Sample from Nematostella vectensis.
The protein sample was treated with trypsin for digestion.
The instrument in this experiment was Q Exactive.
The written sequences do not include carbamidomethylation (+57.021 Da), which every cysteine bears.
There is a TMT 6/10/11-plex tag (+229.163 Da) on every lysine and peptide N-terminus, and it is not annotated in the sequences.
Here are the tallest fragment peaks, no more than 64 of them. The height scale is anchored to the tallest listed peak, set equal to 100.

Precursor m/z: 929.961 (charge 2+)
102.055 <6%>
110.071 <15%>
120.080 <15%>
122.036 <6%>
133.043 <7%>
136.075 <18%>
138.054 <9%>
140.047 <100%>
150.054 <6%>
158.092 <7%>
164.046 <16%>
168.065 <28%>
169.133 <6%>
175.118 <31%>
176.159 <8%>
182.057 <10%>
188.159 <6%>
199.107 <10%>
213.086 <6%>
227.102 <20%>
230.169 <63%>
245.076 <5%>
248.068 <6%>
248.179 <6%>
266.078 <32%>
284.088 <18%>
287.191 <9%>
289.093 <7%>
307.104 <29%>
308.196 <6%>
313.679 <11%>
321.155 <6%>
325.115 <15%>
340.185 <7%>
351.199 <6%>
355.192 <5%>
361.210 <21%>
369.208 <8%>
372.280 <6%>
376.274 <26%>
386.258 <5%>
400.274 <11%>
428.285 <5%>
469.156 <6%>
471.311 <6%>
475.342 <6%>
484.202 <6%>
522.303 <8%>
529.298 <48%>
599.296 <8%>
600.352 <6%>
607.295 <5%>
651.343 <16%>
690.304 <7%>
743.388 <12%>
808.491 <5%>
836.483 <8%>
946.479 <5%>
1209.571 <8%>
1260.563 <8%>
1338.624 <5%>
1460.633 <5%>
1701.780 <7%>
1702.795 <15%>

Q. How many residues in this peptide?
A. A total of 14 residues.

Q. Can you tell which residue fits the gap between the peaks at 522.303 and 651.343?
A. The gap is 129.040, which matches glutamate (E), residue mass 129.043.

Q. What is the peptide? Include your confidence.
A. GLAESCVFDEALYR
Chance of being right: 0.99
Competing matches: nothing close

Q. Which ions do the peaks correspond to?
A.
m/z 102.055: imm. E
m/z 120.080: imm. F
m/z 133.043: imm. C(cam)
m/z 136.075: imm. Y
m/z 158.092: y(1)-NH3
m/z 175.118: y(1)
m/z 230.169: tag ion
m/z 287.191: b(1)
m/z 321.155: y(2)-NH3
m/z 372.280: a(2)
m/z 400.274: b(2)
m/z 471.311: b(3)
m/z 522.303: y(4)
m/z 600.352: b(4)
m/z 651.343: y(5)
m/z 946.479: b(7)

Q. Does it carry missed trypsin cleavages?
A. There are none.

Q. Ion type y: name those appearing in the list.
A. y1, y4 and y5.

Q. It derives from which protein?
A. Laminin subunit gamma-1 (NEMVEDRAFT_v1g119462, A7SIF3), residues 328 to 341.